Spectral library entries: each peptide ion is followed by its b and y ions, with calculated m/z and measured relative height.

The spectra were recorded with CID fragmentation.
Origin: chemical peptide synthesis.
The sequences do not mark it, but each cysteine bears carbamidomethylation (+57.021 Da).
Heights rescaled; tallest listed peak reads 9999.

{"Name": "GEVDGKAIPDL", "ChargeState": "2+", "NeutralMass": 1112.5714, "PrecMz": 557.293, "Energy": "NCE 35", "data": [[187.071,317,"b2"],[247.129,165,"y2"],[286.140,228,"b3"],[293.645,2,"b6++"],[328.703,19,"y6++"],[329.164,18,"b7++"],[344.182,8866,"y3"],[357.213,59,"y7++"],[401.167,171,"b4"],[414.727,14,"y8++"],[434.232,382,"b9++"],[457.266,229,"y4"],[458.188,58,"b5"],[464.261,797,"y9++"],[491.746,2486,"b10++"],[528.303,357,"y5"],[528.782,357,"y10++"],[586.283,314,"b6"],[656.398,68,"y6"],[657.320,192,"b7"],[713.419,280,"y7"],[770.404,9999,"b8"],[828.446,862,"y8"],[867.457,31,"b9"],[927.515,403,"y9"],[982.484,315,"b10"]]}

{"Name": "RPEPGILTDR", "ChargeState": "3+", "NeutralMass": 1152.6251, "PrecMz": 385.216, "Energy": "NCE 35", "data": [[145.577,33,"y2++"],[175.119,1418,"y1"],[192.106,10,"b3++"],[196.100,310,"y3++"],[240.632,228,"b4++"],[252.642,6933,"y4++"],[254.161,2524,"b2"],[269.143,679,"b5++"],[290.146,900,"y2"],[309.184,1252,"y5++"],[325.685,9999,"b6++"],[337.695,120,"y6++"],[383.204,89,"b3"],[386.222,10,"y7++"],[391.194,5600,"y3"],[432.751,2459,"b8++"],[450.743,2012,"y8++"],[480.257,106,"b4"],[490.264,184,"b9++"],[499.269,295,"y9++"],[504.278,8383,"y4"],[537.278,6362,"b5"],[617.362,165,"y5"],[650.362,6503,"b6"],[674.383,91,"y6"],[763.446,175,"b7"],[771.436,20,"y7"]]}

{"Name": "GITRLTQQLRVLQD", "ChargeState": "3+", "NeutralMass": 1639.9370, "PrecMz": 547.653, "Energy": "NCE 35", "data": [[171.113,48,"b2"],[214.634,6,"b4++"],[262.103,590,"y2"],[271.176,5,"b5++"],[272.160,8,"b3"],[321.700,52,"b6++"],[372.224,59,"y6++"],[375.187,176,"y3"],[385.730,280,"b7++"],[428.262,38,"b4"],[436.253,94,"y7++"],[449.759,364,"b8++"],[474.256,260,"y4"],[500.283,106,"y8++"],[506.301,663,"b9++"],[541.346,32,"b5"],[584.352,529,"b10++"],[607.349,132,"y10++"],[630.357,303,"y5"],[633.886,1477,"b11++"],[642.393,115,"b6"],[685.399,48,"y11++"],[690.428,3208,"b12++"],[735.923,457,"y12++"],[743.441,158,"y6"],[754.457,9999,"b13++"],[770.452,83,"b7"],[792.465,4,"y13++"],[871.500,158,"y7"],[898.510,71,"b8"],[999.558,14,"y8"]]}

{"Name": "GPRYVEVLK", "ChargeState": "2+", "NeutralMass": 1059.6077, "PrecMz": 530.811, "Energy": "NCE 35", "data": [[147.113,3,"y1"],[244.658,28,"y4++"],[260.197,2280,"y2"],[287.161,13,"b5++"],[294.192,88,"y5++"],[311.183,244,"b3"],[351.682,130,"b6++"],[359.265,2717,"y3"],[401.216,1088,"b7++"],[453.774,204,"y7++"],[457.758,300,"b8++"],[474.246,366,"b4"],[488.308,392,"y4"],[502.300,231,"y8++"],[573.314,692,"b5"],[587.376,145,"y5"],[702.357,6640,"b6"],[750.440,599,"y6"],[801.425,9003,"b7"],[906.541,23,"y7"],[914.509,9999,"b8"],[1003.594,3,"y8"]]}

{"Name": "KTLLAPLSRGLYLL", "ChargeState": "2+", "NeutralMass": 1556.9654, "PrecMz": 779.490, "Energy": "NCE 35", "data": [[230.150,83,"b2"],[245.186,71,"y2"],[343.234,191,"b3"],[369.250,75,"b7++"],[408.249,74,"y3"],[411.248,59,"y7++"],[412.766,287,"b8++"],[456.318,551,"b4"],[490.816,29,"b9++"],[516.316,102,"y9++"],[519.327,68,"b10++"],[521.333,23,"y4"],[527.355,2514,"b5"],[551.835,72,"y10++"],[575.869,718,"b11++"],[578.355,62,"y5"],[624.408,218,"b6"],[657.401,3303,"b12++"],[664.919,85,"y12++"],[713.943,3855,"b13++"],[734.456,271,"y6"],[737.492,239,"b7"],[821.488,504,"y7"],[824.524,135,"b8"],[934.572,228,"y8"],[980.625,301,"b9"],[1031.625,9999,"y9"],[1037.647,95,"b10"],[1102.662,4138,"y10"],[1150.731,641,"b11"],[1215.746,1435,"y11"],[1313.794,262,"b12"],[1328.830,1251,"y12"],[1426.878,24,"b13"],[1429.878,1157,"y13"]]}

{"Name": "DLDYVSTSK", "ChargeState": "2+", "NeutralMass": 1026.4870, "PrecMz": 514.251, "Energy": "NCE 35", "data": [[147.113,19,"y1"],[229.118,2553,"b2"],[234.145,221,"y2"],[261.150,2,"y5++"],[335.193,698,"y3"],[342.682,35,"y6++"],[344.145,2051,"b3"],[400.195,98,"y7++"],[422.225,2939,"y4"],[456.737,105,"y8++"],[507.209,736,"b4"],[521.293,1944,"y5"],[606.277,1909,"b5"],[684.356,2734,"y6"],[693.309,441,"b6"],[794.357,83,"b7"],[799.383,9999,"y7"],[881.389,58,"b8"],[912.467,5,"y8"]]}

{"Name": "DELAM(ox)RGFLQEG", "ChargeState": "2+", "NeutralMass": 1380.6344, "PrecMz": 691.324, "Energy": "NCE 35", "data": [[205.082,139,"y2"],[245.077,275,"b2"],[333.140,1276,"y3"],[358.161,267,"b3"],[395.182,54,"b7++"],[429.198,513,"b4"],[446.225,967,"y4"],[477.229,443,"y8++"],[525.258,1495,"b9++"],[569.290,1272,"y10++"],[576.233,949,"b5"],[589.287,2893,"b10++"],[593.293,577,"y5"],[633.811,976,"y11++"],[650.314,641,"y6"],[653.808,9999,"b11++"],[732.334,745,"b6"],[789.356,763,"b7"],[806.416,457,"y7"],[936.424,3454,"b8"],[953.451,832,"y8"],[1024.488,533,"y9"],[1049.508,5717,"b9"],[1137.572,174,"y10"],[1177.567,1892,"b10"]]}

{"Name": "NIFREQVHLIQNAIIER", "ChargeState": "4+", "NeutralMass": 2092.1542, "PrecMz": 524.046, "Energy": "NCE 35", "data": [[175.119,146,"y1"],[209.126,265,"y3++"],[228.134,125,"b2"],[265.668,537,"y4++"],[301.187,65,"y5++"],[304.162,598,"y2"],[358.208,44,"y6++"],[375.203,15,"b3"],[394.706,15,"b6++"],[417.246,7616,"y3"],[417.572,7616,"b10+++"],[422.238,31,"y7++"],[460.258,632,"b11+++"],[478.612,82,"y12+++"],[498.272,4851,"b12+++"],[512.770,539,"b8++"],[530.330,4067,"y4"],[531.304,1279,"b4"],[535.322,47,"y9++"],[559.646,6513,"b14+++"],[569.312,91,"b9++"],[573.660,22,"y14+++"],[597.341,694,"b15+++"],[601.367,175,"y5"],[622.683,457,"y15+++"],[625.854,410,"b10++"],[640.355,26,"b16+++"],[653.385,21,"y11++"],[660.346,96,"b5"],[660.378,96,"y16+++"],[689.883,1972,"b11++"],[715.410,138,"y6"],[717.415,14,"y12++"],[746.905,9008,"b12++"],[782.423,9999,"b13++"],[788.405,29,"b6"],[838.965,876,"b14++"],[843.468,9,"y7"],[859.987,8,"y14++"],[887.473,68,"b7"],[895.507,5,"b15++"],[933.521,17,"y15++"],[960.029,3,"b16++"],[1024.532,8,"b8"],[1137.616,7,"b9"],[1250.700,2,"b10"]]}

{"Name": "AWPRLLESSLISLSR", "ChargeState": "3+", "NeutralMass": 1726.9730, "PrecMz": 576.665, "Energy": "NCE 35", "data": [[175.119,249,"y1"],[188.121,15,"y3++"],[256.142,15,"b4++"],[258.124,1461,"b2"],[262.151,1014,"y2"],[288.179,366,"y5++"],[344.721,173,"y6++"],[355.176,206,"b3"],[369.227,268,"b6++"],[375.235,2251,"y3"],[388.237,93,"y7++"],[431.753,301,"y8++"],[433.748,383,"b7++"],[462.267,5634,"y4"],[477.264,355,"b8++"],[496.275,108,"y9++"],[520.780,1496,"b9++"],[609.359,424,"y11++"],[633.864,7133,"b11++"],[677.380,3735,"b12++"],[687.409,61,"y12++"],[688.435,859,"y6"],[733.922,532,"b13++"],[735.936,9999,"y13++"],[737.446,1141,"b6"],[775.467,247,"y7"],[777.438,1299,"b14++"],[828.975,24,"y14++"],[862.499,211,"y8"],[866.488,357,"b7"],[953.520,122,"b8"],[991.542,189,"y9"],[1040.552,468,"b9"],[1153.636,647,"b10"],[1266.720,11,"b11"],[1353.753,8,"b12"]]}

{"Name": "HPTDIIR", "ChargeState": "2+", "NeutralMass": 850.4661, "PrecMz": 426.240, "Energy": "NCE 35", "data": [[175.119,828,"y1"],[226.100,83,"b4++"],[235.119,6391,"b2"],[288.203,99,"y2"],[309.184,37,"y5++"],[336.167,20,"b3"],[339.184,411,"b6++"],[357.711,9999,"y6++"],[401.287,2568,"y3"],[451.194,762,"b4"],[516.314,732,"y4"],[564.278,138,"b5"],[617.362,4931,"y5"],[677.362,511,"b6"],[714.414,8500,"y6"]]}

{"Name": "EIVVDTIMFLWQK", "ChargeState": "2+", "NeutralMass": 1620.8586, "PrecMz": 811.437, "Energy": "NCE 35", "data": [[243.134,5825,"b2"],[342.202,812,"b3"],[426.725,2097,"y6++"],[441.271,1857,"b4"],[461.251,7851,"y3"],[483.267,1452,"y7++"],[533.791,1443,"y8++"],[556.298,3410,"b5"],[574.335,2961,"y4"],[591.305,358,"y9++"],[640.839,2842,"y10++"],[657.345,737,"b6"],[690.373,2484,"y11++"],[721.403,5107,"y5"],[746.915,5268,"y12++"],[770.429,5546,"b7"],[852.444,5429,"y6"],[901.470,2685,"b8"],[965.528,2003,"y7"],[1048.538,1921,"b9"],[1066.575,3122,"y8"],[1161.622,7494,"b10"],[1181.602,4296,"y9"],[1280.671,6054,"y10"],[1347.702,483,"b11"],[1379.739,9999,"y11"],[1475.760,4057,"b12"],[1492.823,1113,"y12"]]}

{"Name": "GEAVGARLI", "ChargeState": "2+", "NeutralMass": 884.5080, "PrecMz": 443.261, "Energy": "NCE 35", "data": [[132.102,145,"y1"],[187.071,1438,"b2"],[245.186,476,"y2"],[258.108,2023,"b3"],[265.176,3,"y5++"],[314.711,164,"y6++"],[321.172,72,"b7++"],[350.229,1154,"y7++"],[357.177,4951,"b4"],[377.714,821,"b8++"],[401.287,824,"y3"],[414.198,584,"b5"],[472.324,1031,"y4"],[485.235,493,"b6"],[529.346,9999,"y5"],[628.414,1927,"y6"],[641.337,695,"b7"],[699.451,1765,"y7"],[754.421,1359,"b8"]]}

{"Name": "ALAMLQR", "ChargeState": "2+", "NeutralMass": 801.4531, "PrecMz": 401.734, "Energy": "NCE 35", "data": [[175.119,2724,"y1"],[185.128,3549,"b2"],[256.166,1390,"b3"],[274.155,69,"y4++"],[303.178,1052,"y2"],[309.673,734,"y5++"],[366.215,1705,"y6++"],[387.206,1084,"b4"],[416.262,2073,"y3"],[500.290,702,"b5"],[547.302,2534,"y4"],[618.339,9999,"y5"],[628.349,508,"b6"],[731.423,38,"y6"]]}